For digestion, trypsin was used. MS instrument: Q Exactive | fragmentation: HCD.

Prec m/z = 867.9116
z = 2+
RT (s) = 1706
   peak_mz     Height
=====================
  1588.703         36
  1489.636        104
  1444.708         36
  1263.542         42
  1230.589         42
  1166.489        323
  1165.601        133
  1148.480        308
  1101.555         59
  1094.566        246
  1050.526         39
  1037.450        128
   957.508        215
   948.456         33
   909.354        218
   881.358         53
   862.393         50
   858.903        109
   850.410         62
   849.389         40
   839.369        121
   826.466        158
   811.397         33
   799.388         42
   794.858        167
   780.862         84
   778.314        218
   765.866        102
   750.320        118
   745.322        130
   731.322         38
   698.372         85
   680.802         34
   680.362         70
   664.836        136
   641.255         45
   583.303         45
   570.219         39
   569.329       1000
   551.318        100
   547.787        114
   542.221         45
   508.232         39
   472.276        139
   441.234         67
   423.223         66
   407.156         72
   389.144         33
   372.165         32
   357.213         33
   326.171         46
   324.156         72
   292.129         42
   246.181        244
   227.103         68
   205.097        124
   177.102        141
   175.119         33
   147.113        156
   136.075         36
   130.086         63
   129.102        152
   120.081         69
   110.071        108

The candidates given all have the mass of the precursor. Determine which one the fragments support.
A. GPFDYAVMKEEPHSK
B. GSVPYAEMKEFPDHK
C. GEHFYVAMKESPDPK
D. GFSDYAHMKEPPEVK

Answer: D, GFSDYAHMKEPPEVK.

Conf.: 99%
Ions assigned: 110.071 immonium H | 120.081 immonium F | 129.102 y1-H2O | 130.086 y1-NH3 | 136.075 immonium Y | 147.113 y1 | 177.102 a2 | 205.097 b2 | 227.103 int. EP | 246.181 y2 | 292.129 b3 | 324.156 int. EPP | 326.171 int. PEV | 357.213 y3-H2O | 372.165 int. YAH | 389.144 b4-H2O | 407.156 b4 | 423.223 int. PPEV | 472.276 y4 | 542.221 a5 | 547.787 y9^2+ | 551.318 y5-H2O | 569.329 y5 | 570.219 b5 | 583.303 y10^2+ | 641.255 b6 | 664.836 y11^2+ | 680.362 y6-H2O | 680.802 b12^2+ | 698.372 y6 | 745.322 b13^2+ | 750.320 a7 | 765.866 y13^2+ | 778.314 b7 | 794.858 b14^2+ | 826.466 y7 | 858.903 p-H2O^2+ | 881.358 a8 | 909.354 b8 | 957.508 y8 | 1037.450 b9 | 1094.566 y9 | 1148.480 b10-H2O | 1165.601 y10 | 1166.489 b10 | 1263.542 b11 | 1489.636 b13 | 1588.703 b14